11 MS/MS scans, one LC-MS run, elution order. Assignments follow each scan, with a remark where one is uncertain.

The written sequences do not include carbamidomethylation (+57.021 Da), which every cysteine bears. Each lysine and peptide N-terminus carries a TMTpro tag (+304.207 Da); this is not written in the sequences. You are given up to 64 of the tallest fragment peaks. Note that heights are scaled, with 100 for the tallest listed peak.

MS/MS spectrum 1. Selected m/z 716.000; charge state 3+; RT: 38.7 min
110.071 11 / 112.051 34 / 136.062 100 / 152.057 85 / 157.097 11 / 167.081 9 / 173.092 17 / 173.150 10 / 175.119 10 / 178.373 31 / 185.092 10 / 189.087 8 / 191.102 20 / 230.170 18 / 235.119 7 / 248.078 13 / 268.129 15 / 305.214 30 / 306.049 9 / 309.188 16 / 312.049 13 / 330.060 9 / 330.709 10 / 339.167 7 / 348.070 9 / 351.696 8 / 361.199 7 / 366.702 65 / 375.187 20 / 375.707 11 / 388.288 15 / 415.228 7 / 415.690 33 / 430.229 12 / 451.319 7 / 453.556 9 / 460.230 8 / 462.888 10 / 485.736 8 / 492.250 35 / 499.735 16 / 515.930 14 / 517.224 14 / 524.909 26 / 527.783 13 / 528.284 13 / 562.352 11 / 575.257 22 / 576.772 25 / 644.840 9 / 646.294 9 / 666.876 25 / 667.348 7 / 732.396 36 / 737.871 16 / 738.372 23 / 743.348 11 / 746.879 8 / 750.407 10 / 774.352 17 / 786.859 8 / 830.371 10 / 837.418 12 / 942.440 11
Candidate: RSS(+79.97)DPAPGPHADAQPSTA - 65%; or RS(+79.97)SDPAPGPHADAQPSTA - 35%
Identified fragments for the leading candidate:
110.071 11 "Imm-H" / 112.051 34 "none" / 136.062 100 "none" / 152.057 85 "none" / 157.097 11 "none" / 167.081 9 "none" / 173.092 17 "y2-H2O" / 173.150 10 "none" / 175.119 10 "none" / 178.373 31 "none" / 185.092 10 "none" / 189.087 8 "none" / 191.102 20 "y2" / 230.170 18 "none" / 235.119 7 "none" / 248.078 13 "none" / 268.129 15 "none" / 305.214 30 "whole tag" / 306.049 9 "none" / 309.188 16 "b3-H3PO4++" / 312.049 13 "none" / 330.060 9 "none" / 330.709 10 "none" / 339.167 7 "none" / 348.070 9 "none" / 351.696 8 "none" / 361.199 7 "none" / 366.702 65 "b4-H3PO4++" / 375.187 20 "y4" / 375.707 11 "none" / 388.288 15 "none" / 415.228 7 "b5-H3PO4++" / 415.690 33 "b4++" / 430.229 12 "none" / 451.319 7 "none" / 453.556 9 "none" / 460.230 8 "int. PGPHA" / 462.888 10 "none" / 485.736 8 "none" / 492.250 35 "none" / 499.735 16 "b6++" / 515.930 14 "none" / 517.224 14 "none" / 524.909 26 "none" / 527.783 13 "b8-H3PO4++" / 528.284 13 "b8-H3PO4++ isotope" / 562.352 11 "none" / 575.257 22 "int. PGPHAD" / 576.772 25 "b8++" / 644.840 9 "b10-H3PO4++" / 646.294 9 "none" / 666.876 25 "none" / 667.348 7 "none" / 732.396 36 "b4-H3PO4" / 737.871 16 "b12-H3PO4++" / 738.372 23 "b12-H3PO4++ isotope" / 743.348 11 "none" / 746.879 8 "none" / 750.407 10 "none" / 774.352 17 "none" / 786.859 8 "b12++" / 830.371 10 "b4" / 837.418 12 "b14-H3PO4++" / 942.440 11 "none"

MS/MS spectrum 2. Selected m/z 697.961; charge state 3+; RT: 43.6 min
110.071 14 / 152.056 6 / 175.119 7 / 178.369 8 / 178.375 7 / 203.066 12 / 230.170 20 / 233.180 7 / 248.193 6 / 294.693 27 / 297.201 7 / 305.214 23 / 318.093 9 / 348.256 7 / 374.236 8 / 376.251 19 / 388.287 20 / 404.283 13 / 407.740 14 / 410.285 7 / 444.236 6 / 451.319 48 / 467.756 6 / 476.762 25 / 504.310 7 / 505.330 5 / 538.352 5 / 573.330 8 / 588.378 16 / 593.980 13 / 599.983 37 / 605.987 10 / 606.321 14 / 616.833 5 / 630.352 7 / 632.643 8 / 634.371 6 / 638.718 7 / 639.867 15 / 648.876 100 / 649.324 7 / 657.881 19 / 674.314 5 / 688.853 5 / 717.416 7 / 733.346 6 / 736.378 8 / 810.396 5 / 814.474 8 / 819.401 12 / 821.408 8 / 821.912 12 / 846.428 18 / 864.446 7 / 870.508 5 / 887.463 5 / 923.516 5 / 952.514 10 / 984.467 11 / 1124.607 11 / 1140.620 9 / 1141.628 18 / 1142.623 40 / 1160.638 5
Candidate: AQS(+79.97)GTDS(+79.97)S(+79.97)PEHK - 80%; or AQSGT(+79.97)DS(+79.97)S(+79.97)PEHK - 10%
Identified fragments for the leading candidate:
110.071 14 "Imm-H" / 152.056 6 "none" / 175.119 7 "none" / 178.369 8 "none" / 178.375 7 "none" / 203.066 12 "none" / 230.170 20 "none" / 233.180 7 "none" / 248.193 6 "none" / 294.693 27 "y2++" / 297.201 7 "none" / 305.214 23 "whole tag" / 318.093 9 "none" / 348.256 7 "a1" / 374.236 8 "none" / 376.251 19 "b1" / 388.287 20 "none" / 404.283 13 "none" / 407.740 14 "y4++" / 410.285 7 "none" / 444.236 6 "none" / 451.319 48 "y1" / 467.756 6 "none" / 476.762 25 "none" / 504.310 7 "b2" / 505.330 5 "none" / 538.352 5 "none" / 573.330 8 "b3-H3PO4" / 588.378 16 "y2" / 593.980 13 "none" / 599.983 37 "none" / 605.987 10 "none" / 606.321 14 "none" / 616.833 5 "none" / 630.352 7 "b4-H3PO4" / 632.643 8 "none" / 634.371 6 "none" / 638.718 7 "none" / 639.867 15 "none" / 648.876 100 "none" / 649.324 7 "none" / 657.881 19 "none" / 674.314 5 "none" / 688.853 5 "none" / 717.416 7 "y3" / 733.346 6 "none" / 736.378 8 "none" / 810.396 5 "none" / 814.474 8 "y4" / 819.401 12 "none" / 821.408 8 "none" / 821.912 12 "none" / 846.428 18 "b6-H3PO4" / 864.446 7 "none" / 870.508 5 "none" / 887.463 5 "none" / 923.516 5 "none" / 952.514 10 "none" / 984.467 11 "none" / 1124.607 11 "none" / 1140.620 9 "none" / 1141.628 18 "none" / 1142.623 40 "none" / 1160.638 5 "none"

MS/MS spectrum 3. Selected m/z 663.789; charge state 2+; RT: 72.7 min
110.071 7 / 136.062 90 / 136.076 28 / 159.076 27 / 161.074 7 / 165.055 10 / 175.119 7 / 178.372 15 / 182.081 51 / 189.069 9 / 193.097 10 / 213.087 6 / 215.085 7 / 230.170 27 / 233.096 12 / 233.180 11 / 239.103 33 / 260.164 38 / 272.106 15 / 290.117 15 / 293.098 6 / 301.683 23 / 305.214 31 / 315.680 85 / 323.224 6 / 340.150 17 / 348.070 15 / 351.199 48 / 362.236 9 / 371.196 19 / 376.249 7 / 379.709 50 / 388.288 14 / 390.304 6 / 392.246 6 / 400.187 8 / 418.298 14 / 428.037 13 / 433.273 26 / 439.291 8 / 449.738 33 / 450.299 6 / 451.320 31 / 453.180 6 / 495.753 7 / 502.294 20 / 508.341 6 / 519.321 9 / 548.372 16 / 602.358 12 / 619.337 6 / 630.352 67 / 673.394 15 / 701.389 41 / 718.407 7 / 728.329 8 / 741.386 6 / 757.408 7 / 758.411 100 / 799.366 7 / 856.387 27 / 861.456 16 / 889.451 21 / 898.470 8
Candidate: GAS(+79.97)QAGMTGY - 99%
Matched intensity: 40%
Identified fragments:
110.071 7 "none" / 136.062 90 "none" / 136.076 28 "Imm-Y" / 159.076 27 "none" / 161.074 7 "none" / 165.055 10 "none" / 175.119 7 "none" / 178.372 15 "none" / 182.081 51 "y1" / 189.069 9 "none" / 193.097 10 "none" / 213.087 6 "none" / 215.085 7 "none" / 230.170 27 "none" / 233.096 12 "none" / 233.180 11 "none" / 239.103 33 "y2" / 260.164 38 "none" / 272.106 15 "int. GMT-H2O" / 290.117 15 "int. GMT" / 293.098 6 "none" / 301.683 23 "none" / 305.214 31 "whole tag" / 315.680 85 "none" / 323.224 6 "none" / 340.150 17 "y3" / 348.070 15 "none" / 351.199 48 "none" / 362.236 9 "b1" / 371.196 19 "none" / 376.249 7 "none" / 379.709 50 "none" / 388.288 14 "none" / 390.304 6 "none" / 392.246 6 "none" / 400.187 8 "none" / 418.298 14 "none" / 428.037 13 "none" / 433.273 26 "b2" / 439.291 8 "none" / 449.738 33 "none" / 450.299 6 "none" / 451.320 31 "none" / 453.180 6 "y4-H2O" / 495.753 7 "none" / 502.294 20 "b3-H3PO4" / 508.341 6 "none" / 519.321 9 "none" / 548.372 16 "none" / 602.358 12 "none" / 619.337 6 "none" / 630.352 67 "b4-H3PO4" / 673.394 15 "none" / 701.389 41 "b5-H3PO4" / 718.407 7 "none" / 728.329 8 "b4" / 741.386 6 "none" / 757.408 7 "none" / 758.411 100 "b6-H3PO4" / 799.366 7 "b5" / 856.387 27 "b6" / 861.456 16 "none" / 889.451 21 "b7-H3PO4" / 898.470 8 "none"

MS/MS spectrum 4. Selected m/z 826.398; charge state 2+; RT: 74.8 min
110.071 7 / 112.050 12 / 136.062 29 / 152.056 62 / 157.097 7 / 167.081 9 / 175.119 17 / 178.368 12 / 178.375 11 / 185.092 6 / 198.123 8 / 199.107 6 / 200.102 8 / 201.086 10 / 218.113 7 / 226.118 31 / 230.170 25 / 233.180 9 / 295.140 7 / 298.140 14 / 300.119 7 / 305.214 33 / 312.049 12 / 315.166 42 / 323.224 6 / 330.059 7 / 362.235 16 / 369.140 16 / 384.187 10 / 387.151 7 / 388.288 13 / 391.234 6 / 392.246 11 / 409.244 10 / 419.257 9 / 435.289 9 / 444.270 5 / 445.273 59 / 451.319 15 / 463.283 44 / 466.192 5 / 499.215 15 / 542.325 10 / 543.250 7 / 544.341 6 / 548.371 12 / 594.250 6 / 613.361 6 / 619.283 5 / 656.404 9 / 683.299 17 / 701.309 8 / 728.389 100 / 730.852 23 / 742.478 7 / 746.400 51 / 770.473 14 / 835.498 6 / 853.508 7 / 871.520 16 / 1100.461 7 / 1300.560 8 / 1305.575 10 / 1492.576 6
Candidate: GTPPLTPSDS(+79.97)PQA - 95%
Matched intensity: 36%
Identified fragments:
110.071 7 "none" / 112.050 12 "none" / 136.062 29 "none" / 152.056 62 "none" / 157.097 7 "none" / 167.081 9 "none" / 175.119 17 "none" / 178.368 12 "none" / 178.375 11 "none" / 185.092 6 "none" / 198.123 8 "none" / 199.107 6 "none" / 200.102 8 "y2-H2O" / 201.086 10 "y2-NH3" / 218.113 7 "y2" / 226.118 31 "none" / 230.170 25 "none" / 233.180 9 "none" / 295.140 7 "none" / 298.140 14 "y3-NH3" / 300.119 7 "int. PSD" / 305.214 33 "whole tag" / 312.049 12 "none" / 315.166 42 "y3" / 323.224 6 "none" / 330.059 7 "none" / 362.235 16 "b1" / 369.140 16 "none" / 384.187 10 "y4-H3PO4" / 387.151 7 "none" / 388.288 13 "none" / 391.234 6 "none" / 392.246 11 "none" / 409.244 10 "int. TPPL" / 419.257 9 "none" / 435.289 9 "a2" / 444.270 5 "none" / 445.273 59 "b2-H2O" / 451.319 15 "none" / 463.283 44 "b2" / 466.192 5 "none" / 499.215 15 "y5-H3PO4" / 542.325 10 "b3-H2O" / 543.250 7 "none" / 544.341 6 "none" / 548.371 12 "none" / 594.250 6 "none" / 613.361 6 "none" / 619.283 5 "none" / 656.404 9 "none" / 683.299 17 "y7-H3PO4" / 701.309 8 "none" / 728.389 100 "none" / 730.852 23 "none" / 742.478 7 "a5" / 746.400 51 "none" / 770.473 14 "b5" / 835.498 6 "none" / 853.508 7 "b6-H2O" / 871.520 16 "b6" / 1100.461 7 "none" / 1300.560 8 "none" / 1305.575 10 "none" / 1492.576 6 "none"

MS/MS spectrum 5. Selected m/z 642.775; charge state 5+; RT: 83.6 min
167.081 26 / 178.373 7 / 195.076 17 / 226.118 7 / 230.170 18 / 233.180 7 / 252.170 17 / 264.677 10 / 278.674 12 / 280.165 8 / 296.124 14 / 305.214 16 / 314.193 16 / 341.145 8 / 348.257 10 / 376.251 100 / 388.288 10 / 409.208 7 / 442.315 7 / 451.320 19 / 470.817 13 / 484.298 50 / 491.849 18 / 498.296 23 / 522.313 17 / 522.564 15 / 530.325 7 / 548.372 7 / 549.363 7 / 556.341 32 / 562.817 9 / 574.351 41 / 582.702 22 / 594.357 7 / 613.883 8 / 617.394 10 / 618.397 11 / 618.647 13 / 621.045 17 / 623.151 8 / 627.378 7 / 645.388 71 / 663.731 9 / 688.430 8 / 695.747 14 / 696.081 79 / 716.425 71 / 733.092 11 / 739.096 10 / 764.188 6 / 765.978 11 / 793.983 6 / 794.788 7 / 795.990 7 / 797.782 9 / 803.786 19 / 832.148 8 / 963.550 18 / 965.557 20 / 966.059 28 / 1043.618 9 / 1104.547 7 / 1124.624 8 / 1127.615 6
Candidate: no confident match

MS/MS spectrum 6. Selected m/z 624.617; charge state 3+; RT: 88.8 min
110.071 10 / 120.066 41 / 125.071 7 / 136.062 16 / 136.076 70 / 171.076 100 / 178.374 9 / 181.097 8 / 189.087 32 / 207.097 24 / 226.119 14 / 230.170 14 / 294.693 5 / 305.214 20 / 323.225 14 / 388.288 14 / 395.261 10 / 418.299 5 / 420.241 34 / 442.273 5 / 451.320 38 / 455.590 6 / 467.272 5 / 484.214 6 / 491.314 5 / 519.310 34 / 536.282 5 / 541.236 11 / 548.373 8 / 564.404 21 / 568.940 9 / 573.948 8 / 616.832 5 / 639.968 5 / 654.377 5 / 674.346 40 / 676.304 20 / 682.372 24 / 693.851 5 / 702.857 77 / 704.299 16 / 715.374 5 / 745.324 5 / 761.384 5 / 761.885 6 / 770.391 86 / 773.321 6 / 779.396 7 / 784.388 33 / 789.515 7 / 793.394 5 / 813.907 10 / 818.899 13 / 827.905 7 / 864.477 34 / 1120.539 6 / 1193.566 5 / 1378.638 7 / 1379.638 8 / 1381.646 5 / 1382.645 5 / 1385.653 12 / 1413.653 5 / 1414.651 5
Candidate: DVYLS(+79.97)PRDDGYST - 99%
Matched intensity: 48%
Identified fragments:
110.071 10 "none" / 120.066 41 "y1" / 125.071 7 "none" / 136.062 16 "none" / 136.076 70 "Imm-Y" / 171.076 100 "none" / 178.374 9 "none" / 181.097 8 "none" / 189.087 32 "y2-H2O" / 207.097 24 "y2" / 226.119 14 "none" / 230.170 14 "none" / 294.693 5 "none" / 305.214 20 "whole tag" / 323.225 14 "none" / 388.288 14 "none" / 395.261 10 "none" / 418.299 5 "none" / 420.241 34 "b1" / 442.273 5 "none" / 451.320 38 "none" / 455.590 6 "none" / 467.272 5 "none" / 484.214 6 "int. PRDD" / 491.314 5 "a2" / 519.310 34 "b2" / 536.282 5 "none" / 541.236 11 "int. PRDDG" / 548.373 8 "none" / 564.404 21 "none" / 568.940 9 "none" / 573.948 8 "none" / 616.832 5 "b8-H3PO4++" / 639.968 5 "none" / 654.377 5 "a3" / 674.346 40 "b9-H3PO4++" / 676.304 20 "none" / 682.372 24 "b3" / 693.851 5 "none" / 702.857 77 "b10-H3PO4++" / 704.299 16 "int. PRDDGY" / 715.374 5 "none" / 745.324 5 "none" / 761.384 5 "none" / 761.885 6 "none" / 770.391 86 "none" / 773.321 6 "none" / 779.396 7 "none" / 784.388 33 "b11-H3PO4++" / 789.515 7 "none" / 793.394 5 "none" / 813.907 10 "none" / 818.899 13 "none" / 827.905 7 "b12-H3PO4++" / 864.477 34 "b5-H3PO4" / 1120.539 6 "none" / 1193.566 5 "none" / 1378.638 7 "none" / 1379.638 8 "none" / 1381.646 5 "none" / 1382.645 5 "none" / 1385.653 12 "none" / 1413.653 5 "none" / 1414.651 5 "none"

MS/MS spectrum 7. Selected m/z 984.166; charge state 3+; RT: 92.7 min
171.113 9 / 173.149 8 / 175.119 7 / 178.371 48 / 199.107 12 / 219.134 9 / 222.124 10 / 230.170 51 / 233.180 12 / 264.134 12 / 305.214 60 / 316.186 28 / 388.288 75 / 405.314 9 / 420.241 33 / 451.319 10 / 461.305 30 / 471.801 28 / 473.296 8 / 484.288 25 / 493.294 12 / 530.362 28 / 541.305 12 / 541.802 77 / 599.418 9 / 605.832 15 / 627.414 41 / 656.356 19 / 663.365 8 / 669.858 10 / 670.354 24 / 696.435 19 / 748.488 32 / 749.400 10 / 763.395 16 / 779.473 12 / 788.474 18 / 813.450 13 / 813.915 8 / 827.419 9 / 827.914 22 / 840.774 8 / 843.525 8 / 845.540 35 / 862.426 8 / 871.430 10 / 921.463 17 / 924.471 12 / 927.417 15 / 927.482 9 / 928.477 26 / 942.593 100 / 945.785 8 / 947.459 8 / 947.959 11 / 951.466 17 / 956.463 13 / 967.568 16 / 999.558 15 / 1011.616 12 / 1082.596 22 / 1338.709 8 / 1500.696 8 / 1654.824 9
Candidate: unidentified

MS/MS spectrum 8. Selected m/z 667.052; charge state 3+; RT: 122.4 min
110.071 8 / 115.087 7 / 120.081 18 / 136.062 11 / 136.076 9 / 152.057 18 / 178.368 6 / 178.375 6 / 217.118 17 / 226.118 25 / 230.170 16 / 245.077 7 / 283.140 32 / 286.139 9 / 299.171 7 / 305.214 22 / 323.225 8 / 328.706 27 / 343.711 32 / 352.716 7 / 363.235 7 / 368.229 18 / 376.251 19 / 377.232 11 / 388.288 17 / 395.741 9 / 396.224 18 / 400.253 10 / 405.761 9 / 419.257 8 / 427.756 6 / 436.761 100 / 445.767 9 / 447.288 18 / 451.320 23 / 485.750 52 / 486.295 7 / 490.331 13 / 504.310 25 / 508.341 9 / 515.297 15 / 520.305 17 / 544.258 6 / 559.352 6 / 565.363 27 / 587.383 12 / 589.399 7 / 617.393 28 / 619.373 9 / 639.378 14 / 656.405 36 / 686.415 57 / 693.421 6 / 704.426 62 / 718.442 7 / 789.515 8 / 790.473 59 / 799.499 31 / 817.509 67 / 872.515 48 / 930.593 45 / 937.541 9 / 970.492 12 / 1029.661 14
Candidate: AAGISLIVPGKS(+79.97)PT - 99%
Matched intensity: 53%
Identified fragments:
110.071 8 "none" / 115.087 7 "none" / 120.081 18 "none" / 136.062 11 "none" / 136.076 9 "none" / 152.057 18 "none" / 178.368 6 "none" / 178.375 6 "none" / 217.118 17 "y2" / 226.118 25 "none" / 230.170 16 "none" / 245.077 7 "none" / 283.140 32 "none" / 286.139 9 "y3-H3PO4" / 299.171 7 "none" / 305.214 22 "whole tag" / 323.225 8 "none" / 328.706 27 "none" / 343.711 32 "none" / 352.716 7 "none" / 363.235 7 "none" / 368.229 18 "none" / 376.251 19 "b1" / 377.232 11 "none" / 388.288 17 "none" / 395.741 9 "none" / 396.224 18 "none" / 400.253 10 "none" / 405.761 9 "none" / 419.257 8 "none" / 427.756 6 "none" / 436.761 100 "y6-H3PO4++" / 445.767 9 "none" / 447.288 18 "b2" / 451.320 23 "none" / 485.750 52 "y6++" / 486.295 7 "b3-H2O" / 490.331 13 "int. GK" / 504.310 25 "b3" / 508.341 9 "none" / 515.297 15 "none" / 520.305 17 "none" / 544.258 6 "none" / 559.352 6 "none" / 565.363 27 "none" / 587.383 12 "int. PGK" / 589.399 7 "a4" / 617.393 28 "b4" / 619.373 9 "none" / 639.378 14 "none" / 656.405 36 "none" / 686.415 57 "b5-H2O" / 693.421 6 "none" / 704.426 62 "b5" / 718.442 7 "y4-H3PO4" / 789.515 8 "a6" / 790.473 59 "none" / 799.499 31 "b6-H2O" / 817.509 67 "b6" / 872.515 48 "y6-H3PO4" / 930.593 45 "b7" / 937.541 9 "none" / 970.492 12 "y6" / 1029.661 14 "b8"

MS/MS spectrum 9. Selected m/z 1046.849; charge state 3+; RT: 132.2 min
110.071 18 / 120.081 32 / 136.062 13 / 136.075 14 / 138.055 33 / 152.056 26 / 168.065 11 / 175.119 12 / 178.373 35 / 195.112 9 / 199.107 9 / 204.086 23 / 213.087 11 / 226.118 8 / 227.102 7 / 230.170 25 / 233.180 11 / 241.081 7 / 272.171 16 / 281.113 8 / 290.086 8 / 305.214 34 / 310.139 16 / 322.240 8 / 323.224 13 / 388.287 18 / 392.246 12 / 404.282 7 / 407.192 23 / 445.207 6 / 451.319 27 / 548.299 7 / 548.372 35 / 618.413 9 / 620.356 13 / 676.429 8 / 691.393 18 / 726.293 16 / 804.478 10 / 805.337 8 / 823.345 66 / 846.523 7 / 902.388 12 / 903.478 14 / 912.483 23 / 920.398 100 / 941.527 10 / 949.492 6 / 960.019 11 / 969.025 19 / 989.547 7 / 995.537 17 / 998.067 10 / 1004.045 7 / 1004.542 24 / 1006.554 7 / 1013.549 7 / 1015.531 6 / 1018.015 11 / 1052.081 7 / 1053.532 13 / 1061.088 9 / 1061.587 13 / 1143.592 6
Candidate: SSS(+79.97)TGNLLDKDDLALPPPDYGTSS - 40%; or SS(+79.97)STGNLLDKDDLALPPPDYGTSS - 35%; or SSST(+79.97)GNLLDKDDLALPPPDYGTSS - 10%
Identified fragments for the leading candidate:
110.071 18 "none" / 120.081 32 "none" / 136.062 13 "none" / 136.075 14 "Imm-Y" / 138.055 33 "none" / 152.056 26 "none" / 168.065 11 "none" / 175.119 12 "none" / 178.373 35 "none" / 195.112 9 "none" / 199.107 9 "none" / 204.086 23 "none" / 213.087 11 "none" / 226.118 8 "none" / 227.102 7 "none" / 230.170 25 "none" / 233.180 11 "none" / 241.081 7 "none" / 272.171 16 "none" / 281.113 8 "none" / 290.086 8 "none" / 305.214 34 "whole tag" / 310.139 16 "int. PPD" / 322.240 8 "none" / 323.224 13 "none" / 388.287 18 "none" / 392.246 12 "b1" / 404.282 7 "none" / 407.192 23 "int. PPPD" / 445.207 6 "none" / 451.319 27 "none" / 548.299 7 "b3-H3PO4" / 548.372 35 "none" / 618.413 9 "none" / 620.356 13 "none" / 676.429 8 "none" / 691.393 18 "none" / 726.293 16 "y7" / 804.478 10 "none" / 805.337 8 "y8-H2O" / 823.345 66 "y8" / 846.523 7 "none" / 902.388 12 "y9-H2O" / 903.478 14 "none" / 912.483 23 "b12-H3PO4++" / 920.398 100 "y9" / 941.527 10 "none" / 949.492 6 "none" / 960.019 11 "none" / 969.025 19 "b13-H3PO4++" / 989.547 7 "none" / 995.537 17 "none" / 998.067 10 "none" / 1004.045 7 "none" / 1004.542 24 "b14-H3PO4++" / 1006.554 7 "none" / 1013.549 7 "none" / 1015.531 6 "none" / 1018.015 11 "b13++" / 1052.081 7 "none" / 1053.532 13 "b14++" / 1061.088 9 "b15-H3PO4++" / 1061.587 13 "b15-H3PO4++ isotope" / 1143.592 6 "none"

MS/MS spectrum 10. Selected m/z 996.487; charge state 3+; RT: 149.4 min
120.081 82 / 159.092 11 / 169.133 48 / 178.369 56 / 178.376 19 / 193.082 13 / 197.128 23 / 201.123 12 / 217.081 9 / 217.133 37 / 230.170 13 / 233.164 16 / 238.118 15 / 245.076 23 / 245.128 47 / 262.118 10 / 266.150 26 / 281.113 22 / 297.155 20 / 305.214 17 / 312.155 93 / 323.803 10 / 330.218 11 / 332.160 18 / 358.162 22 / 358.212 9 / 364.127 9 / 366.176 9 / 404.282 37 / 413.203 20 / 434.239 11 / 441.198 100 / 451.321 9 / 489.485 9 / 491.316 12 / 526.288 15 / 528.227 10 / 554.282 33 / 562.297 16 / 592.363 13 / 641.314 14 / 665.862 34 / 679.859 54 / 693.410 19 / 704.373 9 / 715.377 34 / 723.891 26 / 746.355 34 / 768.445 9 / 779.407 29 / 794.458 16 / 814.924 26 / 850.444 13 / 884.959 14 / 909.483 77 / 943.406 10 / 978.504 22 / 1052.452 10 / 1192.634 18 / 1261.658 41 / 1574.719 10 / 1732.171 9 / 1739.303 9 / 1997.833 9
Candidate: VSTTTDSPVS(+79.97)PAQAASPFIPVDELSS - 90%
Matched intensity: 47%
Identified fragments:
120.081 82 "Imm-F" / 159.092 11 "none" / 169.133 48 "none" / 178.369 56 "none" / 178.376 19 "none" / 193.082 13 "y2" / 197.128 23 "none" / 201.123 12 "none" / 217.081 9 "none" / 217.133 37 "none" / 230.170 13 "none" / 233.164 16 "none" / 238.118 15 "none" / 245.076 23 "none" / 245.128 47 "none" / 262.118 10 "none" / 266.150 26 "none" / 281.113 22 "none" / 297.155 20 "int. PAQ" / 305.214 17 "whole tag" / 312.155 93 "int. PVD" / 323.803 10 "none" / 330.218 11 "none" / 332.160 18 "int. SPF" / 358.162 22 "int. DEL" / 358.212 9 "int. PFI" / 364.127 9 "int. PVS(+79.97)" / 366.176 9 "none" / 404.282 37 "b1" / 413.203 20 "none" / 434.239 11 "none" / 441.198 100 "int. PVDE" / 451.321 9 "none" / 489.485 9 "none" / 491.316 12 "b2" / 526.288 15 "none" / 528.227 10 "none" / 554.282 33 "int. PVDEL" / 562.297 16 "none" / 592.363 13 "b3" / 641.314 14 "int. PVDELS" / 665.862 34 "none" / 679.859 54 "none" / 693.410 19 "b4" / 704.373 9 "none" / 715.377 34 "none" / 723.891 26 "none" / 746.355 34 "y7" / 768.445 9 "none" / 779.407 29 "none" / 794.458 16 "b5" / 814.924 26 "none" / 850.444 13 "none" / 884.959 14 "none" / 909.483 77 "b6" / 943.406 10 "none" / 978.504 22 "b7-H2O" / 1052.452 10 "none" / 1192.634 18 "b9" / 1261.658 41 "b10-H3PO4" / 1574.719 10 "none" / 1732.171 9 "none" / 1739.303 9 "none" / 1997.833 9 "none"

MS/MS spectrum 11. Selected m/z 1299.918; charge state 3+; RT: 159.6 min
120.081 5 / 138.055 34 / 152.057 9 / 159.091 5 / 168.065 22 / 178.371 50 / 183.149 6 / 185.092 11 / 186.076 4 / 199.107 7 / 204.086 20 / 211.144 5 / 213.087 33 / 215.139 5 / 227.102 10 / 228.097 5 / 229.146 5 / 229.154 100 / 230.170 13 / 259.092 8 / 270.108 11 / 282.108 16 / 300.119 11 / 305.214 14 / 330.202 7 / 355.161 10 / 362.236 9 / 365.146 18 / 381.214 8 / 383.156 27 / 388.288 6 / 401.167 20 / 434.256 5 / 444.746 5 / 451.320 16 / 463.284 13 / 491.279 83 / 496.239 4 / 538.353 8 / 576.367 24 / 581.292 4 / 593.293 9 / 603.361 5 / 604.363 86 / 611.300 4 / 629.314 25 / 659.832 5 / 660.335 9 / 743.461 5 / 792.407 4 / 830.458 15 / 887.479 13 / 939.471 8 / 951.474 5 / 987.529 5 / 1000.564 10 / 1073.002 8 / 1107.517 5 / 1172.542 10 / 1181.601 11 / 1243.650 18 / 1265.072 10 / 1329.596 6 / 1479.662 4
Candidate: GEIPEGLQDWEEGREDS(+79.97)EADELGETLPDSTPL - 90%
Matched intensity: 61%
Identified fragments:
120.081 5 "none" / 138.055 34 "none" / 152.057 9 "none" / 159.091 5 "Imm-W" / 168.065 22 "none" / 178.371 50 "none" / 183.149 6 "none" / 185.092 11 "int. PD-CO" / 186.076 4 "none" / 199.107 7 "int. TP" / 204.086 20 "none" / 211.144 5 "y2-H2O" / 213.087 33 "int. PD" / 215.139 5 "int. TL" / 227.102 10 "int. PE" / 228.097 5 "none" / 229.146 5 "none" / 229.154 100 "y2" / 230.170 13 "none" / 259.092 8 "int. EE" / 270.108 11 "none" / 282.108 16 "int. PDS-H2O" / 300.119 11 "int. PDS" / 305.214 14 "whole tag" / 330.202 7 "y3" / 355.161 10 "none" / 362.236 9 "b1" / 365.146 18 "none" / 381.214 8 "none" / 383.156 27 "none" / 388.288 6 "none" / 401.167 20 "int. PDST" / 434.256 5 "none" / 444.746 5 "none" / 451.320 16 "none" / 463.284 13 "a2" / 491.279 83 "b2" / 496.239 4 "none" / 538.353 8 "none" / 576.367 24 "a3" / 581.292 4 "none" / 593.293 9 "none" / 603.361 5 "none" / 604.363 86 "b3" / 611.300 4 "y6-H2O" / 629.314 25 "y6" / 659.832 5 "none" / 660.335 9 "none" / 743.461 5 "none" / 792.407 4 "none" / 830.458 15 "b5" / 887.479 13 "b6" / 939.471 8 "none" / 951.474 5 "none" / 987.529 5 "none" / 1000.564 10 "b7" / 1073.002 8 "b16++" / 1107.517 5 "b17-H3PO4++" / 1172.542 10 "none" / 1181.601 11 "none" / 1243.650 18 "b9" / 1265.072 10 "b20-H3PO4++" / 1329.596 6 "b21-H3PO4++" / 1479.662 4 "none"

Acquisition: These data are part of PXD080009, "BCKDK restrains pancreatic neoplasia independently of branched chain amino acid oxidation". This sample is of Mus musculus origin. Pancreas ground under liquid nitrogen, lysed with SDC, S-trap tryptic digestion, TMTpro 16-plex labelling, Fe-NTA phosphopeptide enrichment, nanoLC Orbitrap Fusion Lumos with FAIMS, DDA hrMS2. Conditions of this sample: material: pancreas tissue; extract: phosphopeptide enrichment (Fe-NTA). The digesting enzyme was trypsin. Instrument and fragmentation method: Orbitrap Fusion Lumos, HCD.